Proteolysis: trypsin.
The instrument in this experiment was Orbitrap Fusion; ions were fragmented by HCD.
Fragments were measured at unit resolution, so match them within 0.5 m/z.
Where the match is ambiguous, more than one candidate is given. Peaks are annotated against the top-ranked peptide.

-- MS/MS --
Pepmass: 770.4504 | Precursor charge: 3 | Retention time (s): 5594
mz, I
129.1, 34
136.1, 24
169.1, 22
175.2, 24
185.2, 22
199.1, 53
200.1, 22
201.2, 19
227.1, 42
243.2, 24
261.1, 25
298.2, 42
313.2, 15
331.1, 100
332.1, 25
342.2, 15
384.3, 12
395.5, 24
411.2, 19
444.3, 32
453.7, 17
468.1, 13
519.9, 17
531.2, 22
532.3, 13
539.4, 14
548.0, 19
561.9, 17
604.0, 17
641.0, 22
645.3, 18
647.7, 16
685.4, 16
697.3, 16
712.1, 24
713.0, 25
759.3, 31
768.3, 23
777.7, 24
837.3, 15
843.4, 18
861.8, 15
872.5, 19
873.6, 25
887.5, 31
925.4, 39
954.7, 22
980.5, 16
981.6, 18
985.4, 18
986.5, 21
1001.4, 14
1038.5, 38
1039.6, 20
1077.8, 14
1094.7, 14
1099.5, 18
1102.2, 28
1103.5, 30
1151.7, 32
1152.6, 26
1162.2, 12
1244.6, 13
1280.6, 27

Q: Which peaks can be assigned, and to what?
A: 129.1 [y1-H2O]; 199.1 [a2]; 227.1 [b2]; 298.2 [b3]; 313.2 [y3-H2O]; 331.1 [y3]; 411.2 [b4]; 444.3 [y4]; 531.2 [y5]; 539.4 [b5]; 548.0 [b10^2]; 759.3 [y7]; 872.5 [y8]; 980.5 [b9]; 1001.4 [y9]; 1038.5 [b19^2]; 1094.7 [b10]

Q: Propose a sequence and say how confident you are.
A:
* ILAIQKELANITELEVSIPSK	0.99